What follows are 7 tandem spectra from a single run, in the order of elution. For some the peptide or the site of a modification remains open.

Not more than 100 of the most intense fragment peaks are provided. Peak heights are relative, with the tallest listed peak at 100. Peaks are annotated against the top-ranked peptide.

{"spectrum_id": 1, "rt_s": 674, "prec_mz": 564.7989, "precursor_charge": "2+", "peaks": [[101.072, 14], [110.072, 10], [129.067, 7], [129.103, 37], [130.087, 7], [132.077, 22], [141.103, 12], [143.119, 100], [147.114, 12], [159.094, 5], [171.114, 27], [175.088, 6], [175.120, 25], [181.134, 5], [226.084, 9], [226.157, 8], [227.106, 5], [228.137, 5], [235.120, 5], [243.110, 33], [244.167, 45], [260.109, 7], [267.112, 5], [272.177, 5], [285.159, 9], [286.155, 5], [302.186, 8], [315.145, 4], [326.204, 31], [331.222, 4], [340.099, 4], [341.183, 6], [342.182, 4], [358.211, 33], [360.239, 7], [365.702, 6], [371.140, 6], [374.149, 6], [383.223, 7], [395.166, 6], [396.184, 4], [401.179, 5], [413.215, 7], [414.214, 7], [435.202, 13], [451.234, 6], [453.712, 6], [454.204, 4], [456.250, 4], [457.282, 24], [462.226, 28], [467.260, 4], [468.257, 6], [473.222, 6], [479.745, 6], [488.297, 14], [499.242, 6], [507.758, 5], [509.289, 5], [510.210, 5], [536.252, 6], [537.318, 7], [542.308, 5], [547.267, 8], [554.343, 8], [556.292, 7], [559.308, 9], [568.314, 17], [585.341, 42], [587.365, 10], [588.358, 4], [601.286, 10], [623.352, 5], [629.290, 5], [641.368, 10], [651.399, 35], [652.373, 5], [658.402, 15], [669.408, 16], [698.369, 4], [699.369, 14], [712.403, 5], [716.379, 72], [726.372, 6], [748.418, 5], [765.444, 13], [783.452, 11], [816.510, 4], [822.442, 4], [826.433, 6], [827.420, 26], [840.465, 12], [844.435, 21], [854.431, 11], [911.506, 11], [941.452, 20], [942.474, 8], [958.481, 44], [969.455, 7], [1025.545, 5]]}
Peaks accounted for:
147.114 → y1 +K
244.167 → y2 +P
358.211 → y3 +N
457.282 → y4 +V
585.341 → y5 +Q
716.379 → y6 +M
844.435 → y7 +Q
958.481 → y8 +N
479.745 → y8++
171.114 → b2 +GI
285.159 → b3 +N
413.215 → b4 +Q
129.103 → y1-H2O
130.087 → y1-NH3
226.157 → y2-H2O
341.183 → y3-NH3
568.314 → y5-NH3
827.420 → y7-NH3
414.214 → y7-NH3++
941.452 → y8-NH3
396.184 → b4-NH3
143.119 → a2
556.292 → p-NH3++
228.137 → int. IN
243.110 → int. NQ
260.109 → int. QM
342.182 → int. QVN
374.149 → int. NQM
473.222 → int. MQVN
101.072 → imm Q
ID: GINQMQVNPK
Probability correct: 0.99
Elemental formula: C47H81N15O15S
Monoisotopic mass: 1127.5757 Da
Order not fixed by the main ion series: G1-I2

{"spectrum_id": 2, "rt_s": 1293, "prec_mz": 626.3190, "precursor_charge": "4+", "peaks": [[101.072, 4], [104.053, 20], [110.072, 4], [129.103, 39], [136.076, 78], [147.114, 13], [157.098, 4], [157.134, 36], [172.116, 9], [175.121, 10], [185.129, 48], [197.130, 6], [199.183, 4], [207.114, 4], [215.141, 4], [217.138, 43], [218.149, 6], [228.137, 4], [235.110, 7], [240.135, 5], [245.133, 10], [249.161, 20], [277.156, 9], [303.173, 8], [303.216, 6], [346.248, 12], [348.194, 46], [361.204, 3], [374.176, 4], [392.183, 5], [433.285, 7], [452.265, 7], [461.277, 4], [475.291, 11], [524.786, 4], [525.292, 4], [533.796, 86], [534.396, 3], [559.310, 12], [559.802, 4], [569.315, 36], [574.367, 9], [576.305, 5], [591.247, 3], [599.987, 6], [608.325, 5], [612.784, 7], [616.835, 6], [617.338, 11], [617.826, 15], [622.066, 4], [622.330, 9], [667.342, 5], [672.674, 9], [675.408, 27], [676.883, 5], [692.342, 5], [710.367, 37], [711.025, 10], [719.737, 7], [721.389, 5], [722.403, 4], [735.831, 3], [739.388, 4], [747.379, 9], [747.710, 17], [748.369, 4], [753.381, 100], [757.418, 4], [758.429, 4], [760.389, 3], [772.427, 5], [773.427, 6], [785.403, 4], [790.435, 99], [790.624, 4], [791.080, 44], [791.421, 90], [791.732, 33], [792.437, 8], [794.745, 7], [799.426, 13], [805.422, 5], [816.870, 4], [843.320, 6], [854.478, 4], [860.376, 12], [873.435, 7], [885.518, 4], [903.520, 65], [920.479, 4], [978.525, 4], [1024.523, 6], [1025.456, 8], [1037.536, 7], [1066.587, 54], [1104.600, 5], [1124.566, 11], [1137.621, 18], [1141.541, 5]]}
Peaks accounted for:
175.121 → y1 +R
559.310 → y9++
667.342 → y11++ +TD
760.389 → y12++ +W
873.435 → y14++ +PE
672.674 → y16+++ +NR
710.367 → y17+++ +L
753.381 → y18+++ +E
791.080 → y19+++ +L
245.133 → b2 +ML
374.176 → b3 +E
757.418 → b6 +LNR
854.478 → b7 +P
739.388 → b6-H2O
217.138 → a2
622.066 → p-NH3++++
104.053 → imm M
791.421 → y19+++ isotope
ID: MLELNRPEWTDEKTGELERR
Probability correct: 0.90
Elemental formula: C106H172N32O36S
Monoisotopic mass: 2501.2333 Da
Order not fixed by the main ion series: N5-R6, T10-D11, E12-R19

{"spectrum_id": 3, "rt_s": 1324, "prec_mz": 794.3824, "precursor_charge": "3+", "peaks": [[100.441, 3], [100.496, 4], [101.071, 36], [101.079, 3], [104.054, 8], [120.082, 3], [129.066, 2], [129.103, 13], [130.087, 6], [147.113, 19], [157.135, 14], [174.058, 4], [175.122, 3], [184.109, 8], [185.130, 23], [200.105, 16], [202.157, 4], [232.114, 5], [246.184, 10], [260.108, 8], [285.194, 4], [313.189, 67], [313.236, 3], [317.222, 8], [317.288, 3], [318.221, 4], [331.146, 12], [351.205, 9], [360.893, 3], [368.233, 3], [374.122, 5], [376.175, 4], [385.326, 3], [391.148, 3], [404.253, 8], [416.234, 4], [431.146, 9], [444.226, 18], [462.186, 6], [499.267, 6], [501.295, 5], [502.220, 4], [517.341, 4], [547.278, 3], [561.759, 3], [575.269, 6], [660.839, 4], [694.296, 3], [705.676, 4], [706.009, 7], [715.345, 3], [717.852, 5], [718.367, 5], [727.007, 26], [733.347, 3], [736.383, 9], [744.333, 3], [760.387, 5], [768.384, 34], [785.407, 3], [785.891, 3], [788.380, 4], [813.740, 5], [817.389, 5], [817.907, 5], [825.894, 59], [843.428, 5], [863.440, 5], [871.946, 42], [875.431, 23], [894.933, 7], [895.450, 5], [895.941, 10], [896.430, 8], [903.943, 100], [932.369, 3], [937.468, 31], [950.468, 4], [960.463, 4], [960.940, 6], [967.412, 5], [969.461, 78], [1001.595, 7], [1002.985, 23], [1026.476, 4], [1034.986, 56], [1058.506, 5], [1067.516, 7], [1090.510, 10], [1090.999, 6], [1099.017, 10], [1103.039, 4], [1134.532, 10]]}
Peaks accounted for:
147.113 → y1 +K
246.184 → y2 +V
317.222 → y3 +A
404.253 → y4 +S
517.341 → y5 +L
1001.595 → y10
501.295 → y10++
660.839 → y13++ +GM(+15.99)D
717.852 → y14++ +N
768.384 → y15++ +T
825.894 → y16++ +D
875.431 → y17++ +V
903.943 → y18++ +G
969.461 → y19++ +M
1034.986 → y20++ +M
1099.017 → y21++ +Q
1134.532 → y22++ +A
185.130 → b2 +IA
313.189 → b3 +Q
444.226 → b4 +M
575.269 → b5 +M
129.103 → y1-H2O
130.087 → y1-NH3
736.383 → y15-CH4SO++
817.389 → y16-NH3++
843.428 → y17-CH4SO++
871.946 → y18-CH4SO++
894.933 → y18-H2O++
937.468 → y19-CH4SO++
960.463 → y19-H2O++
960.940 → y19-NH3++
1002.985 → y20-CH4SO++
1026.476 → y20-NH3++
1090.510 → y21-NH3++
157.135 → a2
285.194 → a3
416.234 → a4
547.278 → a5
788.380 → p-H2O+++
129.066 → int. GA
200.105 → int. AQ
232.114 → int. QM-CO
260.108 → int. QM
331.146 → int. AQM
391.148 → int. QMM
462.186 → int. AQMM
101.071 → imm Q
104.054 → imm M
ID: IAQMMGVDTNGM(+15.99)DERGAALSAVK
Probability correct: 0.99
Elemental formula: C96H165N29O35S3
Monoisotopic mass: 2380.1185 Da
Order not fixed by the main ion series: G11-D13, E14-A18

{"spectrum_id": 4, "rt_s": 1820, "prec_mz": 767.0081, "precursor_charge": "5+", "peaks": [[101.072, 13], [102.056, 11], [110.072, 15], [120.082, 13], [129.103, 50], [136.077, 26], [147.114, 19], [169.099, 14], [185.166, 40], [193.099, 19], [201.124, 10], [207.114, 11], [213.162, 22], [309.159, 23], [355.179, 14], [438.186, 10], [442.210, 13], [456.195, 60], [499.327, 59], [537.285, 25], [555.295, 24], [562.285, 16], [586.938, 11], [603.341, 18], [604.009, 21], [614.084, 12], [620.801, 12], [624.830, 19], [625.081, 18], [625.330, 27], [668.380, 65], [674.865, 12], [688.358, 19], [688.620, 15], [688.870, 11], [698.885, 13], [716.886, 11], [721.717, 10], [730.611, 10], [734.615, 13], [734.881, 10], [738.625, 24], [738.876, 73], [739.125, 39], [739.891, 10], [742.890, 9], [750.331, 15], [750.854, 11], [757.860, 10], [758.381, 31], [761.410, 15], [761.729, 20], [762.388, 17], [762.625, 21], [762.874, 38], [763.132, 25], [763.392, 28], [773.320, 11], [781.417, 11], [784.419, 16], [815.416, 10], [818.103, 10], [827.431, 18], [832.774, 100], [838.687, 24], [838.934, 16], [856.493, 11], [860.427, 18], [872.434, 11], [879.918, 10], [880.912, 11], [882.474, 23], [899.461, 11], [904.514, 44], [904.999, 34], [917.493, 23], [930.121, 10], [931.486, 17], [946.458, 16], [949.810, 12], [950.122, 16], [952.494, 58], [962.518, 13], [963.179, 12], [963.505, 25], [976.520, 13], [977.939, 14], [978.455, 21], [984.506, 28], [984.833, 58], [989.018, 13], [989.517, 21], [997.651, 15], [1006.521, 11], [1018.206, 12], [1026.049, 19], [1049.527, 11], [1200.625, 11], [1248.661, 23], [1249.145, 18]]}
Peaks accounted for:
147.114 → y1 +K
997.651 → y9
499.327 → y9++
904.514 → y16++
603.341 → y16+++
1026.049 → y18++ +EN
781.417 → y20+++ +YQ
1248.661 → y22++ +PG
832.774 → y22+++
984.506 → y26+++
213.162 → b2 +IV
129.103 → y1-H2O
185.166 → a2
309.159 → int. PPN
355.179 → int. PAW
442.210 → int. PAWS
456.195 → int. PPNM(+15.99)
555.295 → int. PAWSI
668.380 → int. PAWSIL
101.072 → imm Q
102.056 → imm E
136.077 → imm Y
984.833 → y26+++ isotope
ID: IVPAWSILPPNM(+15.99)PGYQENPSGYKYDPAKAKELLK
Probability correct: 0.60

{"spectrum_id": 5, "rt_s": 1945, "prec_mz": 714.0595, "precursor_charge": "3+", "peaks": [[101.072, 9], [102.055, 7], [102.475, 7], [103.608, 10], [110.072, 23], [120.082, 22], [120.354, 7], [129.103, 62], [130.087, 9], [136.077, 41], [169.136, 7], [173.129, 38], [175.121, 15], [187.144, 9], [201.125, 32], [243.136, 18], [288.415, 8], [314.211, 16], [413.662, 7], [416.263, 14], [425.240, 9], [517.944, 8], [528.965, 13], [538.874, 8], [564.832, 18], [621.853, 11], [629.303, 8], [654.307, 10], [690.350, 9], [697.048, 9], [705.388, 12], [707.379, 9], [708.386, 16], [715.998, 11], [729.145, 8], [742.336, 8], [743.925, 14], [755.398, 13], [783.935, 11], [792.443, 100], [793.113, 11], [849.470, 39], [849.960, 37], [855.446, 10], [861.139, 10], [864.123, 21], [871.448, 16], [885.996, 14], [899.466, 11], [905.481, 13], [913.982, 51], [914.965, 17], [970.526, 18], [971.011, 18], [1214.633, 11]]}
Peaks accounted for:
175.121 → y1 +R
416.263 → y4 +GAI
564.832 → y11++
621.853 → y12++ +N
743.925 → y14++ +ML
792.443 → y15++ +P
849.470 → y16++ +N
913.982 → y17++ +E
970.526 → y18++ +I
201.125 → b2 +SI
314.211 → b3 +I
783.935 → y15-NH3++
905.481 → y17-NH3++
425.240 → b4-H2O
173.129 → a2
708.386 → p-NH3+++
243.136 → int. IE
102.055 → imm E
ID: SIIENPMLNGGTIRLDGAIR
Probability correct: 0.90
Elemental formula: C91H158N28O29S
Monoisotopic mass: 2139.1470 Da
Order not fixed by the main ion series: S1-I2, M7-L8, G10-D16, G17-I19

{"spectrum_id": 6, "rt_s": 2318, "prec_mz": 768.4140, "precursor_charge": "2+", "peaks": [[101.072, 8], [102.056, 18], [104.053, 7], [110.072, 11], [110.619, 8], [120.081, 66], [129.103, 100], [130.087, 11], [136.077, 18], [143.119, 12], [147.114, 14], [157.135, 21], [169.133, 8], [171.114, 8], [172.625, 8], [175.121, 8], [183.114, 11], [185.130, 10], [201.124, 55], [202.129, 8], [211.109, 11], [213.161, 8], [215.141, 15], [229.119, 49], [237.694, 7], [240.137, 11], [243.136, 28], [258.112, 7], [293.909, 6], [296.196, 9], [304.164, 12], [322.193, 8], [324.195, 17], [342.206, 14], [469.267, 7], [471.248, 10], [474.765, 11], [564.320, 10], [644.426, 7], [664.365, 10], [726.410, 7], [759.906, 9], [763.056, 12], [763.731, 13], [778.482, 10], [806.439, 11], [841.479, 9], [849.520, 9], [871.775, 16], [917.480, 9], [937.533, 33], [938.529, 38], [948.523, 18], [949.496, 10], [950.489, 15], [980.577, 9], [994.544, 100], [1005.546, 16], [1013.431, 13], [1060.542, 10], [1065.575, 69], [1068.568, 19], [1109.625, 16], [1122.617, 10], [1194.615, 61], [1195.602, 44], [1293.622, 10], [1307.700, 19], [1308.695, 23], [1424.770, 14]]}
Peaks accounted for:
175.121 → y1 +R
322.193 → y2 +F
564.320 → y4 +EI
937.533 → y7 +PYL
469.267 → y7++
994.544 → y8 +G
1065.575 → y9 +A
1194.615 → y10 +E
1307.700 → y11 +I
229.119 → b2 +EV
342.206 → b3 +I
471.248 → b4 +E
211.109 → b2-H2O
324.195 → b3-H2O
102.056 → a1
201.124 → a2
759.906 → p-NH3++
213.161 → int. VI
215.141 → int. IE-CO
243.136 → int. IE
258.112 → int. EAG
120.081 → imm F
136.077 → imm Y
202.129 → a2 isotope
938.529 → y7 isotope
1308.695 → y11 isotope
ID: EVIEAGPYLEIFR
Probability correct: 0.99
Elemental formula: C72H110N16O21
Monoisotopic mass: 1534.8031 Da
Order not fixed by the main ion series: E1-V2, P7-L9, E10-I11

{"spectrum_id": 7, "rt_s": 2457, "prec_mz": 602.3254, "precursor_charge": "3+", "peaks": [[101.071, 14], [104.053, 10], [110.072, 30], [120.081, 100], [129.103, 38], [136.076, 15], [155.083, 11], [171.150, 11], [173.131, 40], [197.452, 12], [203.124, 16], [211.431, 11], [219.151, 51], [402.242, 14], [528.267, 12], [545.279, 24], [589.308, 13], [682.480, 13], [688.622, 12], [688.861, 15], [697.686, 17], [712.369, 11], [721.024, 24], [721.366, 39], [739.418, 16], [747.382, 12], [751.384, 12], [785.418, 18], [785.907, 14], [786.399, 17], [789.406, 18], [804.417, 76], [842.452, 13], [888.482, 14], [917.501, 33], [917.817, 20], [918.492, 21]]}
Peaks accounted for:
589.308 → y5
747.382 → y7 +SA
804.417 → y8 +G
917.501 → y9 +I
545.279 → b5
789.406 → b7 +PF
888.482 → b8 +V
129.103 → y1-H2O
786.399 → y8-H2O
173.131 → a2
104.053 → imm M
120.081 → imm F
ID: SLMNVPFVIGSAELEAK
Probability correct: 0.90
Elemental formula: C81H133N19O25S
Monoisotopic mass: 1803.9441 Da
Order not fixed by the main ion series: S1-V5, P6-F7, S11-A12, E13-K17

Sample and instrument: The sample comes from Acididesulfobacillus acetoxydans. Proteins were digested with trypsin. Tandem mass spectra were obtained on Orbitrap Exploris 480 by means of HCD fragmentation.